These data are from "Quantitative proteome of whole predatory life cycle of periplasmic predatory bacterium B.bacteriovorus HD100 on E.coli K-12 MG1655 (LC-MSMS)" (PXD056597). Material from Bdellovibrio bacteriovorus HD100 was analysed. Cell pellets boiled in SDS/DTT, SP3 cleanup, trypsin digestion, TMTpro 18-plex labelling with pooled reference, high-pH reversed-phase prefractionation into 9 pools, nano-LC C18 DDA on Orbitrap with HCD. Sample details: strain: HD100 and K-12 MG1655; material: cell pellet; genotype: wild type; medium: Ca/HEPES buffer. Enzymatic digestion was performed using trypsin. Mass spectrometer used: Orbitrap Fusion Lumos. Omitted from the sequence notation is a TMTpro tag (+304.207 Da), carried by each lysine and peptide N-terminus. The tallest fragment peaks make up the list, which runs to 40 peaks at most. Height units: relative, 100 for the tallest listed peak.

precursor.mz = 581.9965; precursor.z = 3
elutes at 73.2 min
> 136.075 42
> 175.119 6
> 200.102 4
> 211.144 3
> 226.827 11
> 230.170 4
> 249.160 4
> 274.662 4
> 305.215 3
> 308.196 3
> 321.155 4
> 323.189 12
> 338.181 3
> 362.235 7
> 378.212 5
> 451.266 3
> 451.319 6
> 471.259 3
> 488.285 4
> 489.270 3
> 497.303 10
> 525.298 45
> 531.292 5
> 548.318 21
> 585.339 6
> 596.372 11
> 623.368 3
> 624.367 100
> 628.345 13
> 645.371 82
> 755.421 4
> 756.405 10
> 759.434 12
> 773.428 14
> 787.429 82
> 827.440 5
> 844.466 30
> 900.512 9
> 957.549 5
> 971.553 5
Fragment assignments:
| m/z | ion |
|---|---|
| 175.119 | y1 +R |
| 338.181 | y2 +Y |
| 451.266 | y3 +L |
| 548.318 | y4 +P |
| 274.662 | y4^2+ |
| 645.371 | y5 +P |
| 323.189 | y5^2+ |
| 773.428 | y6 +Q |
| 844.466 | y7 +A |
| 957.549 | y8 +I |
| 362.235 | b1 +G |
| 525.298 | b2 +Y |
| 624.367 | b3 +V |
| 787.429 | b4 +Y |
| 900.512 | b5 +I |
| 971.553 | b6 +A |
| 321.155 | y2-17 |
| 531.292 | y4-17 |
| 628.345 | y5-17 |
| 756.405 | y6-17 |
| 827.440 | y7-17 |
| 497.303 | a2 |
| 596.372 | a3 |
| 759.434 | a4 |
| 200.102 | int. AQ |
| 211.144 | int. PL |
| 308.196 | int. PPL |
| 471.259 | int. PPLY |
| 136.075 | immonium Y |
| 305.215 | tag ion |
Peptide candidates: {"GYVYIAQPPLYR": "very strong"}
Formula: C78[13C]7H127N17[15N]2O20; Monoisotopic mass: 1742.9680 Da; Error: -0.2 ppm; Bond coverage: 11 of 11; Protein: DNA gyrase subunit B (gyrB, Q6MRR8); Position in protein: 529-540; Taxon: Bdellovibrio bacteriovorus; Order taken from the database: none